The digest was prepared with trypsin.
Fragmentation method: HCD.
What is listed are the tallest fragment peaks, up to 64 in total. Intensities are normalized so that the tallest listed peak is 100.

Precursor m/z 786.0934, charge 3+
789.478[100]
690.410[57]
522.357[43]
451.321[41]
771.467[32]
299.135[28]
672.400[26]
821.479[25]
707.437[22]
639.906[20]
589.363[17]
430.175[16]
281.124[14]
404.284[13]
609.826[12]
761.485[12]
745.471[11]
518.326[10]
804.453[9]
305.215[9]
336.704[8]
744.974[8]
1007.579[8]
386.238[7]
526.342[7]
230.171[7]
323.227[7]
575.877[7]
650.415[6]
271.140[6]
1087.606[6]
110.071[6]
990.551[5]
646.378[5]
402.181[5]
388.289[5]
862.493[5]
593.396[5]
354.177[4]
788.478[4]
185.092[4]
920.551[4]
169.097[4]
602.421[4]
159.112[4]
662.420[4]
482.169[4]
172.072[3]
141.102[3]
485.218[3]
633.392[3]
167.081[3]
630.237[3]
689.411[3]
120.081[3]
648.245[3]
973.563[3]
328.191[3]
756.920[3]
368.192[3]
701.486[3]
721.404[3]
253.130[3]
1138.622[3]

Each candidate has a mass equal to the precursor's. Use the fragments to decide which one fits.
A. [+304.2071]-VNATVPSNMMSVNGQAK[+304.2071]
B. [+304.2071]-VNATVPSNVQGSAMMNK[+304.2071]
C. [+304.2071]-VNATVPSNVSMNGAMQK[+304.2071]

[+304.2071]-VNATVPSNMMSVNGQAK[+304.2071], listed as A. b and y ion matches: 15 for A, 8 for B and 8 for C.

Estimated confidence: 99%
Annotated peaks: 789.478 is b5 | 690.410 is b4 | 522.357 is y2 | 451.321 is y1 | 771.467 is b5-18 | 299.135 is internal-PSN | 672.400 is b4-18 | 821.479 is y5 | 707.437 is y4 | 589.363 is b3 | 430.175 is internal-PSNM | 281.124 is internal-PSN-18 | 404.284 is b1 | 761.485 is a5 | 518.326 is b2 | 804.453 is y5-17 | 305.215 is whole tag | 1007.579 is y7 | 650.415 is y3 | 271.140 is internal-VNG | 1087.606 is b8 | 990.551 is y7-17 | 185.092 is internal-PS | 920.551 is y6 | 662.420 is a4 | 172.072 is internal-NG | 633.392 is y3-17 | 167.081 is internal-PS-18 | 648.245 is internal-PSNMMS | 973.563 is b7 | 1138.622 is y8